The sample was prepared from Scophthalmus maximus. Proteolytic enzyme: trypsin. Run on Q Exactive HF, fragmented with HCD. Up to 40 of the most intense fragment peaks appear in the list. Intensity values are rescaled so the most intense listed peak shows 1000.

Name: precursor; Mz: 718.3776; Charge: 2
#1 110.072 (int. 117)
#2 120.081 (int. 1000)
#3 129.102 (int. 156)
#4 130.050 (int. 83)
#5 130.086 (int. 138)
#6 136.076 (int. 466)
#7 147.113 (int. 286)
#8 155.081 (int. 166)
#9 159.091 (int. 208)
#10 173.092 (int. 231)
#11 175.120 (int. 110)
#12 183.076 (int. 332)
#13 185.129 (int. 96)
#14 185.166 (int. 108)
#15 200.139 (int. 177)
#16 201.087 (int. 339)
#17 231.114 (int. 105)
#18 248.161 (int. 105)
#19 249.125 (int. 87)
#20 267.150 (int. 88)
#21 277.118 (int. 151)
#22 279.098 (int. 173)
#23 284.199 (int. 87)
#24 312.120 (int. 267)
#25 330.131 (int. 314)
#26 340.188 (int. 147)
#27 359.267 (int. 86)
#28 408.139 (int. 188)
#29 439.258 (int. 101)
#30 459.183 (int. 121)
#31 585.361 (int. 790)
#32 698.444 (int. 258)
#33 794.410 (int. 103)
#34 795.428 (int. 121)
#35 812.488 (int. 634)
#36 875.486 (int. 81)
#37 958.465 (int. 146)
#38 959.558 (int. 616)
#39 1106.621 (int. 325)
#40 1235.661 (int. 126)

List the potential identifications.
1) EAEFFNLPELVK, 99%

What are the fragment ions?
147.113 → y1
359.267 → y3
585.361 → y5
698.444 → y6
812.488 → y7
959.558 → y8
1106.621 → y9
1235.661 → y10
201.087 → b2
330.131 → b3
129.102 → y1-H2O
130.086 → y1-NH3
183.076 → b2-H2O
312.120 → b3-H2O
459.183 → b4-H2O
173.092 → a2
249.125 → int. EF-CO
277.118 → int. EF
340.188 → int. LPE
439.258 → int. PELV
120.081 → imm(F)